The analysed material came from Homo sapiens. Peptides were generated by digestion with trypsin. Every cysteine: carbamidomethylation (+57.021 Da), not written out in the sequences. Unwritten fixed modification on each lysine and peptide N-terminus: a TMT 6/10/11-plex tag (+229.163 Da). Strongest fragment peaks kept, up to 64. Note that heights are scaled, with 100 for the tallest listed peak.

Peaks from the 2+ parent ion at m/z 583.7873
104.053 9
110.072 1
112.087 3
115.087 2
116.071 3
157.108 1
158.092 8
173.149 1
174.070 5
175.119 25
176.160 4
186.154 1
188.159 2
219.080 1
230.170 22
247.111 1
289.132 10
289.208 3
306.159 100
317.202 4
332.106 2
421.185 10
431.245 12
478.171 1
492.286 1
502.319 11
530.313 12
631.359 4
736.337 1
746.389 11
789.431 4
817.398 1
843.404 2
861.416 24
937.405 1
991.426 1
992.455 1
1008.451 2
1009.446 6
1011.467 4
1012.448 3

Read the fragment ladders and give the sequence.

Since the precursor at m/z 583.7873 has charge 2+, its neutral mass is 1165.560 Da.

Reading from the C-terminal end, the y series starts at water plus a proton (19.018):
y1 175.119: +156.101 = R
y2 306.159: +131.040 = M
y3 421.185: +115.026 = D
The last y ion falls 745.38 short of MH+, which corresponds to an unassigned stretch

b ions: N-terminus first, starting mass one proton (1.007):
b1 317.202: +316.195 = S with the terminal +229.16
b2 431.245: +114.043 = N
b3 530.313: +99.068 = V
b4 631.359: +101.046 = T
b5 746.389: +115.030 = D
b6 861.416: +115.027 = D
b7 992.455: +131.039 = M
From: last b ion; to: whole peptide (MH+ - H2O); difference: 156.10 = R

Record: peptide SNVTDDMR, matched; mass 1165.560 Da, calculated.

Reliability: 99%
Peak annotations: imm. M at 104.053; imm. R-NH3 at 112.087; y1-H2O+ at 157.108; y1-NH3+ at 158.092; y1+ at 175.119; cleaved tag at 230.170; y2-NH3+ at 289.132; a1+ at 289.208; y2+ at 306.159; b1+ at 317.202; internal TDD at 332.106; y3+ at 421.185; b2+ at 431.245; a3+ at 502.319; b3+ at 530.313; b4+ at 631.359; b5+ at 746.389; b6-H2O+ at 843.404; b6+ at 861.416; b7+ at 992.455